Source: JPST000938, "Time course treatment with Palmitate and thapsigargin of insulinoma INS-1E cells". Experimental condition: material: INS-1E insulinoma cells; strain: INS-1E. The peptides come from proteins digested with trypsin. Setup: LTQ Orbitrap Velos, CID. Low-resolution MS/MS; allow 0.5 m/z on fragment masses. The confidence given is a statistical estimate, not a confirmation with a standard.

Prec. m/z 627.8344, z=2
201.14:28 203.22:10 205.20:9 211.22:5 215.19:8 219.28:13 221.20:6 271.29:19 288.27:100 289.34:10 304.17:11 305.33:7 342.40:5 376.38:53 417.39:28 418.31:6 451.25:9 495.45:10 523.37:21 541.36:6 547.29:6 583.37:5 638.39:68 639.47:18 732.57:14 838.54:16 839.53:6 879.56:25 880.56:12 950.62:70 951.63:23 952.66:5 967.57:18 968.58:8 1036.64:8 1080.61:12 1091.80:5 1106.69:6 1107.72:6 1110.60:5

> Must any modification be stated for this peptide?
Yes. What should be reported: an iTRAQ 8-plex tag on the N-terminus.

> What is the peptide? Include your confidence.
(+304.21)-AFDAEELR (confidence 98%)

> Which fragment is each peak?
271.29 is y2-NH3; 288.27 is y2; 376.38 is b1; 417.39 is y3; 418.31 is y3 iso1; 495.45 is a2; 523.37 is b2; 638.39 is b3; 639.47 is b3 iso1; 732.57 is y6; 838.54 is b5; 839.53 is b5 iso1; 879.56 is y7; 880.56 is y7 iso1; 967.57 is b6; 968.58 is b6 iso1; 1080.61 is b7

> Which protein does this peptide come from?
Beta-1,4 N-acetylgalactosaminyltransferase 1 (B4galnt1, Q10468, Rattus norvegicus), residues 105 to 112.

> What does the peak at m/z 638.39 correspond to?
The signal at m/z 638.39 corresponds to b3, namely the first 3 residues (AFD), charge 1+.

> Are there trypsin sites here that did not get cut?
Zero.